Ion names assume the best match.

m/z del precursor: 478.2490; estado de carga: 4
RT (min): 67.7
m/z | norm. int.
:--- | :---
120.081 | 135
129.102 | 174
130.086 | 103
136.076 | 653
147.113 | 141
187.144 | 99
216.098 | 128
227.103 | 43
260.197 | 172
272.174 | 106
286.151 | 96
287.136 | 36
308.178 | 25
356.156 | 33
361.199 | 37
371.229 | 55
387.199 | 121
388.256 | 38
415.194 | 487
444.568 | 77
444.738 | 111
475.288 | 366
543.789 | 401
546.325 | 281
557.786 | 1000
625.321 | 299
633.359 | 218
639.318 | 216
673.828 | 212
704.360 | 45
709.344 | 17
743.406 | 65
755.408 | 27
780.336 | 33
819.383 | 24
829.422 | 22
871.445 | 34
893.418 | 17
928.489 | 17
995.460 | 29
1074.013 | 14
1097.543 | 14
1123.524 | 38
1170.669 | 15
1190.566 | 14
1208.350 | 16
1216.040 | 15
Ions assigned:
557.786,b9 2+
136.076,Y immonium
415.194,b3
475.288,y4
546.325,y5
633.359,y6
639.318,b10 2+
673.828,b11-H2O 2+
129.102,y1-H2O
260.197,y2
147.113,y1
120.081,F immonium
216.098,internal-SQ
387.199,a3
444.738,b7 2+
130.086,y1-NH3
286.151,b2
371.229,y3-NH3
227.103,internal-PE
388.256,y3
361.199,internal-GFR
287.136,internal-ASQ
871.445,b7-NH3
308.178,y6-H2O 2+
709.344,b12-H2O 2+
1097.543,b9-NH3
Possible identities:
1) REELGFRPEYSASQLK (prob. 99%)
Modified residues: none; Formula: C84H132N24O27; Theoretical neutral mass: 1908.9694 Da; Precursor mass error: -1.3 ppm; Explained intensity: 78%; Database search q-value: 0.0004; Organism: Homo sapiens; Measured neutral mass: 1908.967 Da; Specificity: one end was not made by the enzyme; Order not fixed by the main ion series: R1-E2, L4-R7, P8-E9

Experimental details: The biological source of the sample is Homo sapiens. Digested with trypsin. Spectra were acquired by HCD fragmentation; the instrument was Orbitrap Exploris 480.